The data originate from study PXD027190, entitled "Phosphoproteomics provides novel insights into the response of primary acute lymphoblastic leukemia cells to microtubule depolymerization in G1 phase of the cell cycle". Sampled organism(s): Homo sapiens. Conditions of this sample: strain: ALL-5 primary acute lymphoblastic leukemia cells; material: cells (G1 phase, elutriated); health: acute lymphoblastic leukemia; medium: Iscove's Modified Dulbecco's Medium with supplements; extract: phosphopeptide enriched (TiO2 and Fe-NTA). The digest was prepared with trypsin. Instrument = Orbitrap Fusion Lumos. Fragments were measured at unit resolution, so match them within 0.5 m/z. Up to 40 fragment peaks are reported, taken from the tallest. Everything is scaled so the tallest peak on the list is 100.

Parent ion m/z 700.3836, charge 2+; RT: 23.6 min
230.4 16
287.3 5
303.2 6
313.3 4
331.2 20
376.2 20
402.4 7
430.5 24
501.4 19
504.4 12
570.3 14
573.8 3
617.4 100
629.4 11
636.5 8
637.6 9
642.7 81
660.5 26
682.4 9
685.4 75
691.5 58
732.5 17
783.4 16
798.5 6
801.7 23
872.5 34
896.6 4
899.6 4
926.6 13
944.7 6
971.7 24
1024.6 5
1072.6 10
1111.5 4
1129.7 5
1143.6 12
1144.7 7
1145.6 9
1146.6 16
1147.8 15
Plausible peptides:
* (+229.16)-TVAS(+79.97)DLQK(+229.16) - secure
Mods: a TMT 6/10/11-plex tag on the N-terminus, phosphorylation on S4 and a TMT 6/10/11-plex tag on K8; Formula: C52[13C]8H105N12[15N]2O21P; Mass error: +0.1 ppm; Cleavages seen: 7 of 7; Protein match: SH3 domain-binding protein 5-like (SH3BP5L, Q7L8J4); Protein positions: 340-347; Species: Homo sapiens; Order not shown by the fragments: none
Ion assignments:
ion	m/z
a1	303.2
b1	331.2
y1	376.2
a2	402.4
b2	430.5
b3	501.4
y2	504.4
b4-H3PO4	570.3
y3	617.4
b5-H3PO4	685.4
precursor-H2O 2+	691.5
y4	732.5
b5	783.4
b6-H3PO4	798.5
y6-H3PO4	872.5
b6	896.6
y5	899.6
b7-H3PO4	926.6
y7-H3PO4	971.7
b7	1024.6